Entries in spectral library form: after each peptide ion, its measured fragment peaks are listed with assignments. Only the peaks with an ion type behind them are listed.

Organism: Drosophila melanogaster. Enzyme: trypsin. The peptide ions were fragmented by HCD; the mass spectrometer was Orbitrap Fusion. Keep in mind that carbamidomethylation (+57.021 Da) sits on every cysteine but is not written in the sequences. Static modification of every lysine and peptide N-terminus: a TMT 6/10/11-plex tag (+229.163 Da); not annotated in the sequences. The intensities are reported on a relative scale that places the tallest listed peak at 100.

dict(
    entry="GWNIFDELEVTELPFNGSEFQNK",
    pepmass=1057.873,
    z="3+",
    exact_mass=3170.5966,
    productMz=np.array([120.08,230.17,231.10,243.13,263.10,358.16,359.17,376.28,392.15,490.32,587.31,672.40,700.40,765.45,847.47,962.49,1038.54,1091.54,1204.62,1333.66,1396.70]),
    I=np.array([49,55,15,28,31,15,17,31,15,25,32,16,98,21,40,49,26,100,37,39,49]),
    ann=["Imm-F","cleaved tag","internal-TE","internal-EL","internal-FD","internal-DEL","internal-PFN","y1+","internal-FDE","y2+","b3+","a4+","b4+","y4+","b5+","b6+","y7+","b7+","b8+","b9+","y10+"]
)
Chance of being right: 0.99

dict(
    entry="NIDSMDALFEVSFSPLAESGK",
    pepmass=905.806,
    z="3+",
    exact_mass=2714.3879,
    productMz=np.array([120.08,183.15,211.14,230.17,235.11,249.12,277.12,376.28,433.30,457.30,520.33,572.32,649.37,659.36,720.41,790.40,833.49,930.55,976.46,1017.58,1061.55,1089.54,1251.67,1252.68,1365.66,1366.66]),
    I=np.array([99,13,12,46,9,13,34,23,13,13,28,17,26,18,39,9,10,48,100,22,10,67,10,11,11,11]),
    ann=["Imm-F","internal-PL-CO","internal-PL","cleaved tag","internal-SF","internal-FE-CO","internal-FE","y1+","y2+","b2+","y3+","b3+","y4+","b4+","y5+","b5+","y6+","y7+","b7+","y8+","a8+","b8+","y10+","y10+ isotope","b10+","b10+ isotope"]
)
Chance of being right: 0.99

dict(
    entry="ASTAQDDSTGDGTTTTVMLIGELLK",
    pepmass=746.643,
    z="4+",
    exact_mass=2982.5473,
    productMz=np.array([201.12,230.17,300.16,359.12,376.28,388.24,471.28,489.29,489.36,560.32,602.44,660.39,688.38,731.49,788.51,803.41,901.59,918.43,987.46,1005.47,1014.67,1145.71]),
    I=np.array([8,29,13,10,100,11,15,34,97,68,31,7,48,18,85,26,27,48,11,14,15,12]),
    ann=["internal-TV","cleaved tag","internal-IGE","internal-QDD","y1+","b2+","b3-H2O+","b3+","y2+","b4+","y3+","a5+","b5+","y4+","y5+","b6+","y6+","b7+","b8-H2O+","b8+","y7+","y8+"]
)
Chance of being right: 0.99

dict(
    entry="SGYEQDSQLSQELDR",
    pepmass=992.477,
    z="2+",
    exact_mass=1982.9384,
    productMz=np.array([158.09,175.12,216.10,230.17,273.12,289.21,317.20,345.14,374.22,403.23,509.29,537.29,638.33,666.33,747.36,794.39,860.45,909.41,983.47,988.50,996.45,1075.54,1096.51,1106.49,1124.50,1190.56,1237.59,1318.62,1324.62,1447.66,1667.75,1809.82]),
    I=np.array([11,100,10,60,12,14,20,8,24,20,23,26,14,36,15,20,12,65,22,8,19,85,14,8,36,15,18,19,9,14,18,11]),
    ann=["y1-NH3+","y1+","internal-SQ","cleaved tag","y2-NH3+","a1+","b1+","internal-SQE","b2+","y3+","a3+","b3+","a4+","b4+","y6+","b5+","y7+","b6+","prec-H2O++","y8+","b7+","y9+","a8+","b8-H2O+","b8+","y10+","b9+","y11+","b10+","y12+","y14+","b14+"]
)
Chance of being right: 0.99

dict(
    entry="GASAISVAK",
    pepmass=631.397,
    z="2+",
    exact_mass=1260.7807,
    productMz=np.array([230.17,259.20,287.19,330.23,358.23,376.27,417.27,445.26,447.31,488.30,498.29,516.30,546.38,601.39,622.39,629.38,633.41,688.42,698.40,716.41,746.50,787.49,797.47,815.48,817.53,886.52,904.56,975.60]),
    I=np.array([100,8,25,26,28,45,14,44,56,31,8,87,24,21,11,63,69,7,18,77,27,13,25,33,16,27,16,8]),
    ann=["cleaved tag","a1+","b1+","a2+","b2+","y1+","a3+","b3+","y2+","y8++","b4-H2O+","b4+","y3+","a5+","prec-H2O++","b5+","y4+","a6+","b6-H2O+","b6+","y5+","a7+","b7-H2O+","b7+","y6+","b8+","y7+","y8+"]
)
Chance of being right: 0.99

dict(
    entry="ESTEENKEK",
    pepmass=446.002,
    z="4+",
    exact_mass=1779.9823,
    productMz=np.array([230.17,331.22,359.21,376.28,418.25,428.23,431.79,480.30,487.31,488.81,505.32,519.30,529.28,544.83,547.29,553.33,617.86,648.34,676.33]),
    I=np.array([100,16,44,46,9,24,42,8,16,36,30,20,40,8,44,27,8,10,35]),
    ann=["cleaved tag","a1+","b1+","y1+","a2+","b2-H2O+","y3++","y4-NH3++","y2-H2O+","y4++","y2+","a3+","b3-H2O+","y5-NH3++","b3+","y5++","y6++","a4+","b4+"]
)
Chance of being right: 0.99